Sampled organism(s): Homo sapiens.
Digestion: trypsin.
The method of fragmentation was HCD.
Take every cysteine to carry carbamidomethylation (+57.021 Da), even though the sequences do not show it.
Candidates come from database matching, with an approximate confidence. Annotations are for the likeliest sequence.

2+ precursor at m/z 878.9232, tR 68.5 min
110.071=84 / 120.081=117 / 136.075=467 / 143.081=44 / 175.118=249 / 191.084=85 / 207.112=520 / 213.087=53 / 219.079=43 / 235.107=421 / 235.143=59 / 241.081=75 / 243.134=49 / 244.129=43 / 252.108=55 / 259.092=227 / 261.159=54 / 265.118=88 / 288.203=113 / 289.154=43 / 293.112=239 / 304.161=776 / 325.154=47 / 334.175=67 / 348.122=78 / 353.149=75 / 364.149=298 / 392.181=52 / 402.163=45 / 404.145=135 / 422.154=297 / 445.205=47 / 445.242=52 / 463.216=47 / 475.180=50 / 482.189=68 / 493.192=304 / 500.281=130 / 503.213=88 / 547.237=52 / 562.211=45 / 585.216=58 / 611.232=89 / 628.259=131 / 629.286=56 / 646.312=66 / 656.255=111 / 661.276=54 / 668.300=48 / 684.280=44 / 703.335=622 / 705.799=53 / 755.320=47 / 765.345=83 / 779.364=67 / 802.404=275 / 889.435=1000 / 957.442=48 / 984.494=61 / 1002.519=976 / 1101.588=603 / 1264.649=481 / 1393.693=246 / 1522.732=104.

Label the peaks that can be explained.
[(136.075, "Y immonium"), (175.118, "y1"), (207.112, "a2"), (235.107, "b2"), (241.081, "int(EE-H2O)"), (244.129, "int(SVG)"), (259.092, "int(EE)"), (265.118, "int(YE-CO)"), (293.112, "int(YE)"), (304.161, "y2"), (364.149, "b3"), (392.181, "int(EYV)"), (402.163, "y3-NH3"), (404.145, "int(YEE-H2O)"), (422.154, "int(YEE)"), (475.180, "b4-H2O"), (493.192, "b4"), (585.216, "int(YEEY)"), (628.259, "a5"), (629.286, "y5-NH3"), (646.312, "y5"), (656.255, "b5"), (703.335, "y6"), (755.320, "b6"), (802.404, "y7"), (889.435, "y8"), (1002.519, "y9"), (1101.588, "y10"), (1264.649, "y11"), (1393.693, "y12"), (1522.732, "y13")]

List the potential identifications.
AYEEYVLSVGNLDER
Estimated confidence: 0.99

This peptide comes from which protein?
Retinoblastoma-like protein 2 (RBL2, Q08999), residues 337 to 351.